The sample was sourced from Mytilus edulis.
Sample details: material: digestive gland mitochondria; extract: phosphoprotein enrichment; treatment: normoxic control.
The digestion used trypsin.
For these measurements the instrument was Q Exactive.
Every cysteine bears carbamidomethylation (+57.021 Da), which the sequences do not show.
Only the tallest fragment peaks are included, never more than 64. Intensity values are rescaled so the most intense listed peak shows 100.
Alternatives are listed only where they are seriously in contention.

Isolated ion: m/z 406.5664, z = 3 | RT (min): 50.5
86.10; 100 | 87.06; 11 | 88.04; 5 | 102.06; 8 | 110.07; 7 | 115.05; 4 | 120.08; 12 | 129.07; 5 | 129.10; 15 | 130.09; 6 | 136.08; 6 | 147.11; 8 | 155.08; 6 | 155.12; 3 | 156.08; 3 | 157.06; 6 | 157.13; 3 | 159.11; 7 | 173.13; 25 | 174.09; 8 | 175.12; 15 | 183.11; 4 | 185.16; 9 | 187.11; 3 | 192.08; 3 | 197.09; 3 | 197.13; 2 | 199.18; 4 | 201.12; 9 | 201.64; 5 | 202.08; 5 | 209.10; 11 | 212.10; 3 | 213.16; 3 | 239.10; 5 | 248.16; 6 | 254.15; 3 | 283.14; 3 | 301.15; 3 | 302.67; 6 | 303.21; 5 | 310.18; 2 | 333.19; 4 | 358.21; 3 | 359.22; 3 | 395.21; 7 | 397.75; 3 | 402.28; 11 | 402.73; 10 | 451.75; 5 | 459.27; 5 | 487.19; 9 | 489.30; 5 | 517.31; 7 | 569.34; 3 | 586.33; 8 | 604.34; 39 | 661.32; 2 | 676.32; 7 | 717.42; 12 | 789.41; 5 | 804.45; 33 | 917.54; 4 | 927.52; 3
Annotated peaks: y_1 at 175.12; y_2 at 303.21; y_3 at 402.28; y_3++ at 201.64; y_4 at 517.31; y_5 at 604.34; y_5++ at 302.67; y_6 at 717.42; y_6++ at 359.22; y_7 at 804.45; y_7++ at 402.73; y_8 at 917.54; y_8++ at 459.27; b_2 at 202.08; y_5-H2O at 586.33; b_3-H2O at 283.14; a_1 at 87.06; a_2 at 174.09; internal SV-CO at 159.11; internal IS-CO at 173.13; internal IS-H2O at 183.11; internal VI-CO at 185.16; internal SV at 187.11; internal IS at 201.12; internal VI at 213.16; immonium L/I at 86.10; immonium D at 88.04
Leading candidate: NSVISISDVKR (confidence 99%)
Chemical formula: C51H92N16O18; Calculated mass: 1216.6776 Da; Backbone bonds with an ion: 9 of 10; Observed mass: 1216.677 Da; Order not fixed by the main ion series: N1-S2